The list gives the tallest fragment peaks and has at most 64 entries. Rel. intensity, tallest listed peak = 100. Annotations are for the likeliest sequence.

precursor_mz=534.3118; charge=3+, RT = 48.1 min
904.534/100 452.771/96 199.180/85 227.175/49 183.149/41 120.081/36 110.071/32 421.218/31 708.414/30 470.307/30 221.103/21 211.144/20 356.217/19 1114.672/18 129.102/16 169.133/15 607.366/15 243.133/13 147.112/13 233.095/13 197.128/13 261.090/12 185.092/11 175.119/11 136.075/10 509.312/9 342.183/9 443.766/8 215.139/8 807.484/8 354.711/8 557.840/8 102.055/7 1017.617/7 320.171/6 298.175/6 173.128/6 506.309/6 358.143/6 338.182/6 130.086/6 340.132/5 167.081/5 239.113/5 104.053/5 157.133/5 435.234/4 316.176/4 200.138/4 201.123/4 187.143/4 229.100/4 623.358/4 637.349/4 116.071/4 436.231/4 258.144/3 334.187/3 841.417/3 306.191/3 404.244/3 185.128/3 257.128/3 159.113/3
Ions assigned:
175.119  y1
470.307  y4
607.366  y5
708.414  y6
354.711  y6²⁺
807.484  y7
404.244  y7²⁺
904.534  y8
452.771  y8²⁺
1017.617  y9
509.312  y9²⁺
1114.672  y10
557.840  y10²⁺
623.358  y11²⁺
227.175  b2
356.217  b3
443.766  y8-H2O²⁺
199.180  a2
169.133  int PV-CO
173.128  int VT-CO
183.149  int PL-CO
197.128  int PV
201.123  int VT
211.144  int PL
215.139  int LE-CO
221.103  int TH-H2O
229.100  int MP
233.095  int EM-CO
239.113  int TH
243.133  int LE
261.090  int EM
298.175  int PVT
320.171  int VTH-H2O
334.187  int HPV
338.182  int VTH
340.132  int EMP-H2O
342.183  int MPL
358.143  int EMP
435.234  int PVTH
102.055  imm. E
104.053  imm. M
110.071  imm. H
Candidates: {"LLEMPLPVTHPVVR": "99%"}
Mods: none | Elemental formula: C74H125N19O18S | Monoisotopic mass: 1599.9171 Da | Intensity explained: 81% | Backbone bonds with an ion: 10 of 13 | Protein match: Alpha-2-macroglobulin (A2M, Q7SIH1) | Protein positions: 1146-1159 | Species: Bos taurus | Precursor neutral mass: 1599.914 Da | Order taken from the database: P11-V13

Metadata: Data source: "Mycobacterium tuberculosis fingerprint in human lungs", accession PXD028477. The study's record names Homo sapiens and Mycobacterium tuberculosis H37Rv. Recorded for this sample: material: exhaled breath condensate; extract: total protein, trypsin digest. Digestion of the proteins employed trypsin. Acquired on Q Exactive HF-X.